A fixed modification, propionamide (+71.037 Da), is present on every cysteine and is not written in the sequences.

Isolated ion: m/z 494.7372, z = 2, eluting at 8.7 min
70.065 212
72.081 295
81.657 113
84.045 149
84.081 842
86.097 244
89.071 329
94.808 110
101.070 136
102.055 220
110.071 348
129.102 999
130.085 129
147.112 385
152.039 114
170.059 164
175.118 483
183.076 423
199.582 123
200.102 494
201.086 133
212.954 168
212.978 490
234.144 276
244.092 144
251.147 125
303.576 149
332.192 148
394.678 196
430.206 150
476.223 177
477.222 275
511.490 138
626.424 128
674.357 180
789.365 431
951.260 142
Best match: AQDGAVDGGAK - strong, 90%
PTMs: none; Precursor mass error: -2.3 ppm; Matched intensity: 47%; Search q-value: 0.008; Source protein: Cell growth-regulating nucleolar protein (LYAR, A0AAA9RX06); Residues: 252-262; Protein's organism: Bos taurus; Measured neutral mass: 987.460 Da
Peak identities: 72.08: imm V | 84.05: imm Q-NH3 | 84.08: imm K-NH3 | 101.07: imm Q | 129.10: y(1)-H2O | 130.09: y(1)-NH3 | 147.11: y(1) | 183.08: b(2)-NH3 | 200.10: b(2) | 244.09: int. DGA | 332.19: y(4) | 789.37: y(9)

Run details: Sample species: Bos taurus. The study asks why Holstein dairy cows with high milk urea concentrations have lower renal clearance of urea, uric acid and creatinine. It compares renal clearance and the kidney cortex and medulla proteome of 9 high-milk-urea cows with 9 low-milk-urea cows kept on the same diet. Sample details: strain: German Holstein; material: kidney cortex and medulla; medium: total mixed ration, 15% crude protein. The peptides come from proteins digested with trypsin. Mass spectrometer: Q Exactive HF.